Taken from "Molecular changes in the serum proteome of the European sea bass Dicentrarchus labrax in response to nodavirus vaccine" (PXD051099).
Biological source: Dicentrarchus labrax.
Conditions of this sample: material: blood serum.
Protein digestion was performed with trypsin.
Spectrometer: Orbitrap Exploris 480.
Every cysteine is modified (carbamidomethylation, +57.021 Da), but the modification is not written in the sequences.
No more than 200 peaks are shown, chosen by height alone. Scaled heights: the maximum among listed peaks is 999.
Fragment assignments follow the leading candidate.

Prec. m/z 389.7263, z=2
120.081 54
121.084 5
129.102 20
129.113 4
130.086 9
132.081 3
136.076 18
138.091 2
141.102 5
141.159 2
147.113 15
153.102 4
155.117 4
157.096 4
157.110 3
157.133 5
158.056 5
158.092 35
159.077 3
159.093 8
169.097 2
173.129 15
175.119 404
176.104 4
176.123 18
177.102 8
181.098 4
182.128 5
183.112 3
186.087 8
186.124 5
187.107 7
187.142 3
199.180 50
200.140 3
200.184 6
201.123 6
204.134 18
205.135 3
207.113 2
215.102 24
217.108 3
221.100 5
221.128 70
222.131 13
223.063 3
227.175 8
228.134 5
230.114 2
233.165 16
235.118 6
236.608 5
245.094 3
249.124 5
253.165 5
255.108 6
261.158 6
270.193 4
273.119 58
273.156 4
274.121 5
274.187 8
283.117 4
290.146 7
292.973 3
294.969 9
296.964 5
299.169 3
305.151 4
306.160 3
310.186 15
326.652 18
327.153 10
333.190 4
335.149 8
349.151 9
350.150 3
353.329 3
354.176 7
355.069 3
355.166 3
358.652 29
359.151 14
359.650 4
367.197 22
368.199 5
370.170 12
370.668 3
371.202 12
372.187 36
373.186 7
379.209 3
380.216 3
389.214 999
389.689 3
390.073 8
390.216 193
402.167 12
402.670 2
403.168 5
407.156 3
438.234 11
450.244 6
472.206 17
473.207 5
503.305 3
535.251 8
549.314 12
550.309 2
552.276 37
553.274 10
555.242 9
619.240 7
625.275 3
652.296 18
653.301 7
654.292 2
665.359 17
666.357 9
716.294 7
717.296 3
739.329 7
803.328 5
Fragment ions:
- 129.102: y1-H2O
- 130.086: y1-NH3
- 136.076: immonium Y
- 147.113: y1
- 186.124: y2-H2O
- 187.107: y2-NH3
- 199.180: a2
- 200.184: a2 isotope
- 204.134: y2
- 205.135: y2 isotope
- 227.175: b2
- 367.197: y3
- 368.199: y3 isotope
- 438.234: y4
- 535.251: y5-NH3
- 552.276: y5
- 665.359: y6
- 666.357: y6 isotope
Assignment: LLNAYGK
Probability: 99%
Mods: none | Molecular formula: C36H59N9O10 | Error: -0.6 ppm | Intensity explained: 10% | Cleavages seen: 6 of 6 | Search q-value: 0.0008 | Protein: Apolipoprotein A-II (apoa2, A0A8P4KSP4) | Observed mass: 777.438 Da | Residues whose order the peaks leave open: none
Another precursor seems to contribute: TFLSPM(+15.99)HCR [z=3] - y1 175.119, b2 249.124, y2 335.149, y3 472.206, y4 619.240, y5 716.294, y6 803.328